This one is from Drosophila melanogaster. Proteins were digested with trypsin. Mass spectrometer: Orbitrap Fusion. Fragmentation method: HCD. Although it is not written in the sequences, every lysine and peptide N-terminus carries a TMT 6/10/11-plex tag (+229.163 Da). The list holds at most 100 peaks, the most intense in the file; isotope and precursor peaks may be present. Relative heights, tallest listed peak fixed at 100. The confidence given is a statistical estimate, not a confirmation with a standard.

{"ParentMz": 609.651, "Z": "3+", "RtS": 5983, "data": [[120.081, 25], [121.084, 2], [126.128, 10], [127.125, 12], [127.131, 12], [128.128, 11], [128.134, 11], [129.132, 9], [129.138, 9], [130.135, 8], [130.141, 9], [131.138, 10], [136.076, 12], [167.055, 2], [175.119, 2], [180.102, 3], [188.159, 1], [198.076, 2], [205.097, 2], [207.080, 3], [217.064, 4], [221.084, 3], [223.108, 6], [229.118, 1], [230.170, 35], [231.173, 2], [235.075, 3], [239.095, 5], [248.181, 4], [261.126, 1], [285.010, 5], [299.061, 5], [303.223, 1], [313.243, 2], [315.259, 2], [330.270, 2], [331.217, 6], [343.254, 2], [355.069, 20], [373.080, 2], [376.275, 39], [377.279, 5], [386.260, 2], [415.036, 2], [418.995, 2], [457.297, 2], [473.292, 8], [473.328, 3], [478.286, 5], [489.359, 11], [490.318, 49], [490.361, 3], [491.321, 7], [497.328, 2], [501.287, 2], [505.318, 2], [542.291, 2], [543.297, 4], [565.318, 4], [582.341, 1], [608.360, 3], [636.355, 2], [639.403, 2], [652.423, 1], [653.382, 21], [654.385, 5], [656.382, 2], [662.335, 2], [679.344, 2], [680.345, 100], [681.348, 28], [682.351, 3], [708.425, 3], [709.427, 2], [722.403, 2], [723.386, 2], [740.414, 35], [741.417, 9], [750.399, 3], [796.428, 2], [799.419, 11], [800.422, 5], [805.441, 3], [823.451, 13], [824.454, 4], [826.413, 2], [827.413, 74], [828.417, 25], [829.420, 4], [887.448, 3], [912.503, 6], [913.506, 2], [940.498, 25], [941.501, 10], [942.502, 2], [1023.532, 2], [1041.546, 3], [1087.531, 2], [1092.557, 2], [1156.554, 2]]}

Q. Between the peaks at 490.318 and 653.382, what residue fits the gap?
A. That is a gap of 163.064, so it matches tyrosine (Y) (residue mass 163.063).

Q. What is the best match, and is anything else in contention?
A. TFSDFLM[Oxidation]SYNK
Est. probability: 0.99

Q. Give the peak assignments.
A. immonium F = 120.08, immonium F isotope = 121.08, reporter = 126.13, reporter = 127.13, reporter = 127.13, reporter = 128.13, reporter = 128.13, reporter = 129.13, reporter = 129.14, reporter = 130.14, reporter = 130.14, reporter = 131.14, immonium Y = 136.08, M[Oxidation]S-CO internal = 207.08, M[Oxidation]S-H2O internal = 217.06, tag ion = 230.17, tag ion isotope = 231.17, M[Oxidation]S internal = 235.08, LM[Oxidation] internal = 261.13, a1 = 303.22, b1 = 331.22, y1 = 376.28, y1 isotope = 377.28, y2-NH3 = 473.29, b2 = 478.29, y2 = 490.32, y2 isotope = 491.32, b3 = 565.32, y3-NH3 = 636.36, y3 = 653.38, y3 isotope = 654.39, b4-H2O = 662.34, b4 = 680.35, b4 isotope = 681.35, b4 2nd isotope = 682.35, y4-H2O = 722.40, y4-NH3 = 723.39, y4 = 740.41, y4 isotope = 741.42, a5 = 799.42, a5 isotope = 800.42, y5-CH4SO = 823.45, y5-CH4SO isotope = 824.45, b5 = 827.41, b5 isotope = 828.42, b5 2nd isotope = 829.42, y5 = 887.45, a6 = 912.50, a6 isotope = 913.51, b6 = 940.50, b6 isotope = 941.50, b6 2nd isotope = 942.50, b7-CH4SO = 1023.53, b7 = 1087.53, b8-H2O = 1156.55

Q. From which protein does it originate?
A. Mitochondrial import inner membrane translocase subunit Tim9 (Tim9a, Q9VYD7), residues 20 to 30.

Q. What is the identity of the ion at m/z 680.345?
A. Peak m/z 680.345 -> b4: the first 4 residues (TFSD), charge 1+.